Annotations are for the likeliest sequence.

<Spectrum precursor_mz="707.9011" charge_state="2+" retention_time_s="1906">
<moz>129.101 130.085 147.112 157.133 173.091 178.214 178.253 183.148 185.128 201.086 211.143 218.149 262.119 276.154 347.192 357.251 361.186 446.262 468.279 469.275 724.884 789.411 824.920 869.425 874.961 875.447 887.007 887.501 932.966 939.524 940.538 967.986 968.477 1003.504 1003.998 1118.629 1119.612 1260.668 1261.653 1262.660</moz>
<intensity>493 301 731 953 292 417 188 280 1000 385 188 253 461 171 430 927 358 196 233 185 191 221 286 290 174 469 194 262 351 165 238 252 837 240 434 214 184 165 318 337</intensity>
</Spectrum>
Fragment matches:
| m/z | ion |
|---|---|
| 147.112 | y1 +K |
| 276.154 | y2 +E |
| 347.192 | y3 +A |
| 1118.629 | y10 |
| 129.101 | y1-H2O |
| 130.085 | y1-NH3 |
Candidate: KPAPDVYLLAAEK
How sure: 0.90
Formula: C66H107N15O19; Monoisotopic mass: 1413.7868 Da; Precursor error: +0.6 ppm; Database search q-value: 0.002; Protein match: Uncharacterized protein (I4F81_002309, A0ACC3BPN9); Position in protein: 144-156; Neutral mass: 1413.788 Da; Order taken from the database: K1-A3, P4-A10

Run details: The specimen is from Pyropia haitanensis. Recorded for this sample: material: thalli; treatment: desiccation to 5% relative water content. Peptides were produced with trypsin as the protease. MS instrument: Orbitrap Fusion Lumos | fragmentation: HCD.